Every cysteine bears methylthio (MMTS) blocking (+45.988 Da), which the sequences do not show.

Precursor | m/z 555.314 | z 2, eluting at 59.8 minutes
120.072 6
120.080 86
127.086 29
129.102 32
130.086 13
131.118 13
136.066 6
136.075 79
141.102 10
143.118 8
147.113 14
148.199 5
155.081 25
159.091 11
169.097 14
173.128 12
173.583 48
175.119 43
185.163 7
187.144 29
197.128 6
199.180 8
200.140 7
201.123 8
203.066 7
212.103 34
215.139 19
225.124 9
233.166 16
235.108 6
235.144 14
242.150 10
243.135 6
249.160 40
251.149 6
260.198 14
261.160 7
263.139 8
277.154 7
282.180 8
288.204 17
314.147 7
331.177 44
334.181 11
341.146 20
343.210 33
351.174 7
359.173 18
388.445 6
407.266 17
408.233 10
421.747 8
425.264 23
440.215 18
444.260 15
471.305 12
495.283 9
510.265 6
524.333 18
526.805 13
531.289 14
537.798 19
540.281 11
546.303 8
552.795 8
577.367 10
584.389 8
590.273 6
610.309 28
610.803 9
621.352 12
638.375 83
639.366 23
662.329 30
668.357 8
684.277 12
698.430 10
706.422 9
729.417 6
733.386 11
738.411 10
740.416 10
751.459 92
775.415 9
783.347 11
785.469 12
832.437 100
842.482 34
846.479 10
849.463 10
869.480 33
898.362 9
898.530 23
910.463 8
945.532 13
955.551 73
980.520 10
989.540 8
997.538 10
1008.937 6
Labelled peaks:
ion	m/z
Imm-F	120.080
a2+	127.086
b2+	155.081
y1+	175.119
b3+	212.103
y2+	288.204
a4+	331.177
b4+	359.173
y3-NH3+	408.233
y3+	425.264
y4+	524.333
y9++	526.805
y5-NH3+	621.352
y5+	638.375
y6+	751.459
y7+	898.530
y8+	955.551
Call: GPGFINVHLR
Probability: 99%
Mods: none
Calculated monoisotopic mass: 1108.6142 Da
Matched intensity: 35%
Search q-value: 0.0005
Precursor neutral mass: 1108.613 Da

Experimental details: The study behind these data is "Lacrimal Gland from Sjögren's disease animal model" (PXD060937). This one is from Mus musculus. Experimental condition: material: lacrimal gland; strain: BALB/c; health: healthy control; time: 38 weeks of age; extract: urea lysate, S-Trap tryptic digest. The protein sample was treated with trypsin for digestion. Instrument: Orbitrap Fusion ETD; fragmentation: HCD.